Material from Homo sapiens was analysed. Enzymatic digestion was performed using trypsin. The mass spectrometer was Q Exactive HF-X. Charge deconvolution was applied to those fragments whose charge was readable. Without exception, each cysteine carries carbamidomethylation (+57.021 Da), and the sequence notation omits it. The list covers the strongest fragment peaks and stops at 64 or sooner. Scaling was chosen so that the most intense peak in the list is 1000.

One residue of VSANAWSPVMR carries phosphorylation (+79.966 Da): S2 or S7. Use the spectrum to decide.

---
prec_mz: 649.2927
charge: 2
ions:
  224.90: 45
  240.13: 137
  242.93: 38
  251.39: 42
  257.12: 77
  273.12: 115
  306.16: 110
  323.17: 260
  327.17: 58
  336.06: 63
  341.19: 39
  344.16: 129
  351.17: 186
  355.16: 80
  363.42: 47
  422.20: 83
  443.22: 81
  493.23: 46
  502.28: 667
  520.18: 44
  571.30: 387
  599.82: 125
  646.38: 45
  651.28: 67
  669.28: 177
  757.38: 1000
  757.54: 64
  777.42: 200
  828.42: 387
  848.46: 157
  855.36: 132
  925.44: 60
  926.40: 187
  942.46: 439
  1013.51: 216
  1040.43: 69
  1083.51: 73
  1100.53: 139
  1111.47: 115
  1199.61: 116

The modified residue is S7: VSANAWS[Phospho]PVMR. The evidence from y5 at 669.28, y6 at 855.36 and y7 at 926.40 fits S7 and not S2.

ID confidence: 0.99
Annotated peaks: y6-H3PO4 757.38; y4 502.28; y8-H3PO4 942.46; y7-H3PO4 828.42; y5-H3PO4 571.30; y9-H3PO4 1013.51; y7 926.40; y5 669.28; y10-H3PO4 1100.53; b3-H2O 240.13; y6 855.36; int(SANA) 344.16; y9 1111.47; int(SAN) 273.12; y2 306.16; b5 443.22; b4-NH3 355.16; int(ANA) 257.12; y8 1040.43; y5-H2O 651.28